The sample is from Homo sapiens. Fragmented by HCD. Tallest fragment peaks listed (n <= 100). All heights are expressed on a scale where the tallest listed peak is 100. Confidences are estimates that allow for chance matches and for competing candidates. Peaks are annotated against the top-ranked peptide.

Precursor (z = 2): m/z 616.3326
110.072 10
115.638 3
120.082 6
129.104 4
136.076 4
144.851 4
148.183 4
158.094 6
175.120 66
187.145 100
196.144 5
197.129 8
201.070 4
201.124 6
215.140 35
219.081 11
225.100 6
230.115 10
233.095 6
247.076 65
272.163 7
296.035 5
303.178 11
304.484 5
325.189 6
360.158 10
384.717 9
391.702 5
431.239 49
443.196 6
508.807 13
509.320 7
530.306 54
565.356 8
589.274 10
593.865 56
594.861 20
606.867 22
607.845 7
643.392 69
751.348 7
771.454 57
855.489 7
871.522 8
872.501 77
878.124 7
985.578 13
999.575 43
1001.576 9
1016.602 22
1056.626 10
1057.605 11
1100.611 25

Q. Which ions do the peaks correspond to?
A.
175.120,y1 +R
303.178,y2 +Q
431.239,y3 +Q
530.306,y4 +V
643.392,y5 +L
771.454,y6 +Q
872.501,y7 +T
985.578,y8 +I
1100.611,y9 +D
247.076,b2 +MD
360.158,b3 +I
589.274,b5 +TQ
158.094,y1-17
443.196,b4-18
219.081,a2
187.145,internal IT-28
197.129,internal IT-18
215.140,internal IT
230.115,internal TQ

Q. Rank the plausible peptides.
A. MDITQLVQQR [0.99]

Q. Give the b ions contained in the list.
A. b2, b3 and b5.

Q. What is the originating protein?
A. Bone morphogenetic protein 15 (BMP15, O95972), residues 184 to 193.

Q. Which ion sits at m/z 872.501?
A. What appears at m/z 872.501 is y7, namely the last 7 residues (TQLVQQR), charge 1+.